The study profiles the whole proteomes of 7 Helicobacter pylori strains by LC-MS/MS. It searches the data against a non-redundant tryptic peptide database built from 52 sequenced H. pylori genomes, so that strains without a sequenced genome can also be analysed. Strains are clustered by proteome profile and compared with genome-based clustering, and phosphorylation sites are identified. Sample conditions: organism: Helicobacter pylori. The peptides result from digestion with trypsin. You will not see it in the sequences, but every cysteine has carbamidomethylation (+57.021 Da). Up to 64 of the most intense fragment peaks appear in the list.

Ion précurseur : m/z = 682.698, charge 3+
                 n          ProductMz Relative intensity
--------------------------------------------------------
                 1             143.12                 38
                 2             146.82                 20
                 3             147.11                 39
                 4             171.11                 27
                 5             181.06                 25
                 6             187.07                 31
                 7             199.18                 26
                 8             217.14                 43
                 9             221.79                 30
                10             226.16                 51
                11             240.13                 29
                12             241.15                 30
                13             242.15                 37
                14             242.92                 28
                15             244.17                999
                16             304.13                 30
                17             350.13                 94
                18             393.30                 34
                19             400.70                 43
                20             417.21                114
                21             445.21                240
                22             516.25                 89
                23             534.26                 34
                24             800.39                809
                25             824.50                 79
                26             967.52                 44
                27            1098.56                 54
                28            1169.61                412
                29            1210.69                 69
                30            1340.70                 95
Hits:
- EGYLAVAMSGEIVLRPDPK via the M+1 peak 0.90
PTMs: none
Monoisotopic mass: 2044.0663 Da
Bonds covered: 7 of 18
Observed mass: 2045.072 Da (M+1 peak)
Order taken from the database: E1-G2, L4-A5, V6-M8, S9-I12, V13-D17
Peak labels: 143.12 (AV-CO internal), 147.11 (y1+), 171.11 (AV internal), 187.07 (b2+), 226.16 (y2-H2O+), 242.15 (AVA internal), 244.17 (y2+), 350.13 (b3+), 445.21 (b4-H2O+), 516.25 (b5-H2O+), 534.26 (b5+), 824.50 (y7+), 1210.69 (y11+)